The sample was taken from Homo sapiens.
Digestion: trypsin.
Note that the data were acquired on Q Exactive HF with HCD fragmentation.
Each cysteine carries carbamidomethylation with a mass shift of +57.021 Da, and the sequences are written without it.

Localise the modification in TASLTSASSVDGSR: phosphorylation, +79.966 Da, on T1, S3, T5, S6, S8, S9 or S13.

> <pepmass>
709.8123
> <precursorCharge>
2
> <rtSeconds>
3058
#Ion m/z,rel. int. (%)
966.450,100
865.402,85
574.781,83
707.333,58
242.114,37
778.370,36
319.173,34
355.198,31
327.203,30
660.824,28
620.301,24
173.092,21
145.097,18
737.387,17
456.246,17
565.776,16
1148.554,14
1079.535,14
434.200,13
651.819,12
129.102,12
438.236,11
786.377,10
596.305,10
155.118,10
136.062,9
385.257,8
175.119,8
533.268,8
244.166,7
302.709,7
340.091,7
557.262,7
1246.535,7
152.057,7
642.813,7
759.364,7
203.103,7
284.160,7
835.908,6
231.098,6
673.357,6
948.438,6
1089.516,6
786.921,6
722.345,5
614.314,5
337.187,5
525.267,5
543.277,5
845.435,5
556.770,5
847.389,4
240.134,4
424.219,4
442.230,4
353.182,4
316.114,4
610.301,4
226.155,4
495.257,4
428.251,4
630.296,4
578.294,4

Modified at S3: TAS(ph)LTSASSVDGSR. Compatible with b2+ at 173.092 and y12+ at 1246.535: S3. Not compatible: T1. Supporting ion data: b3+ at 340.091, y10+ at 966.450 and y11+ at 1079.535. Fit: S3, not T5. Compatible with y9+ at 865.402, y10+ at 966.450 and y11+ at 1079.535: S3. Not compatible: S6.

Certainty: very strong, 99%
Fragment annotation:
y1+	175.119
y3+	319.173
y4+	434.200
y5+	533.268
y6+	620.301
y7+	707.333
y8+	778.370
y9+	865.402
y10+	966.450
y11+	1079.535
y12+	1246.535
b2+	173.092
b3+	340.091
y9-H2O+	847.389
y10-H2O+	948.438
y12-H3PO4+	1148.554
y12-H3PO4++	574.781
y13-H3PO4++	610.301
b3-H3PO4+	242.114
b4-H3PO4+	355.198
b5-H3PO4+	456.246
b6-H3PO4+	543.277
b7-H3PO4+	614.314
a2+	145.097
parent-H3PO4++	660.824